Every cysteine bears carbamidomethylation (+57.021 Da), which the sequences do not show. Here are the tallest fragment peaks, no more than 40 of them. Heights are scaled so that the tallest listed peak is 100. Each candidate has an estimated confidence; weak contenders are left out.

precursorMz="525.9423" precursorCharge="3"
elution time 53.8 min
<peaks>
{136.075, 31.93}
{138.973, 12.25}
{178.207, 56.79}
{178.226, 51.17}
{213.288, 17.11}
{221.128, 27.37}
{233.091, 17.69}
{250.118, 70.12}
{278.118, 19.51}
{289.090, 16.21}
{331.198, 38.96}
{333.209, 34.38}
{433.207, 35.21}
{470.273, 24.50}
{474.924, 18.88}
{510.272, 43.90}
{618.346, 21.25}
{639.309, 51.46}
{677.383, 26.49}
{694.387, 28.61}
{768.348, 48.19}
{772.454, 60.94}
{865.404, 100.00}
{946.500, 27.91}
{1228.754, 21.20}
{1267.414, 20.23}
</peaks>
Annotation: 510.272 (y4); 639.309 (y5); 768.348 (y6); 865.404 (y7); 433.207 (y7^2+); 694.387 (b5-17); 470.273 (int. IK[+114.0429]N)
First choice: QIK[+114.0429]NLPEETFSR [strong]
PTMs: a diglycine remnant of ubiquitin on K3 | Formula: C68H110N20O23 | Intensity explained: 36% | Backbone bonds with an ion: 4 of 11 | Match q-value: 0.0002 | Source protein: Huntingtin (HTT, P42858) | Taxon: Homo sapiens | Neutral mass: 1574.805 Da | Order not fixed by the main ion series: Q1-L5, T9-R12

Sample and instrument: The sample originates from Homo sapiens. Proteins were cut into peptides with trypsin. Instrument = Orbitrap Fusion Lumos; fragmentation = HCD.